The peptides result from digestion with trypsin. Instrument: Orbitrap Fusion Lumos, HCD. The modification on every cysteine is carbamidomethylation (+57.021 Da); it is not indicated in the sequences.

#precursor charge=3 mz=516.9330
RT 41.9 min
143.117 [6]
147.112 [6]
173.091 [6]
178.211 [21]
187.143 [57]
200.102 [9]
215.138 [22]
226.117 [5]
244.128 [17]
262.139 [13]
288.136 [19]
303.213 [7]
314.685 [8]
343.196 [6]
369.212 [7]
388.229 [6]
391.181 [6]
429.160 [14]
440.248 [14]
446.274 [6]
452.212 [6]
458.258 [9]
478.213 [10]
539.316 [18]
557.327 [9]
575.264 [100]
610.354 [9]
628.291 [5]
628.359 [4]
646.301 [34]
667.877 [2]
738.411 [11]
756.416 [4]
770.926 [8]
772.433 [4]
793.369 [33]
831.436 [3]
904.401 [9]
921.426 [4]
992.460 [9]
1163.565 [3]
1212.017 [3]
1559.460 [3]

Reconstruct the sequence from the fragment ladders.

With a charge of 3+, the precursor at m/z 516.9330 amounts to 1547.777 Da as a neutral molecule.

The y ions, taken from the C-terminus, build up from water plus a proton (19.018):
y1 147.112: +128.094 = K
y2 262.139: +115.027 = D
y3 391.181: +129.042 = E
y4 478.213: +87.032 = S
y5 575.264: +97.051 = P
y6 646.301: +71.037 = A
y7 793.369: +147.068 = F
y8 921.426: +128.057 = Q
y9 992.460: +71.034 = A
Beyond the last y ion, up to the whole peptide (MH+): 556.32 = a gap that this step does not resolve

b ladder from the N-terminus, baseline proton = 1.007:
b2 215.138: +214.131 = a gap that could be L/I + T
b ion 458.258: +243.120 = a gap that could be D + K, or G + W, or R + S
b ion 557.327: +99.069 = V
b ion 628.359: +71.032 = A
b ion 756.416: +128.057 = Q

So far the sequence reads [gap 214.131][gap 243.120]VAQFAPSEDK, with masses in place of the unread parts.

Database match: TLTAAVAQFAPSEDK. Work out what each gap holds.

The gap of 214.131 is TL, calculated 214.132.
The gap of 243.120 is TAA, calculated 243.122.
Peptide mass: 1547.783 Da (calculated).

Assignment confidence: almost certain, 99%
Annotated peaks: 147.11 = y1, 173.09 = int TA, 187.14 = a2, 200.10 = int AQ, 215.14 = b2, 244.13 = y2-H2O, 262.14 = y2, 288.14 = y5^2, 343.20 = int TAAV, 369.21 = b4-H2O, 391.18 = y3, 429.16 = int PSED, 440.25 = b5-H2O, 452.21 = y8-H2O^2, 458.26 = b5, 478.21 = y4, 539.32 = b6-H2O, 557.33 = b6, 575.26 = y5, 610.35 = b7-H2O, 628.29 = y6-H2O, 628.36 = b7, 646.30 = y6, 738.41 = b8-H2O, 756.42 = b8, 793.37 = y7, 904.40 = y8-NH3, 921.43 = y8, 992.46 = y9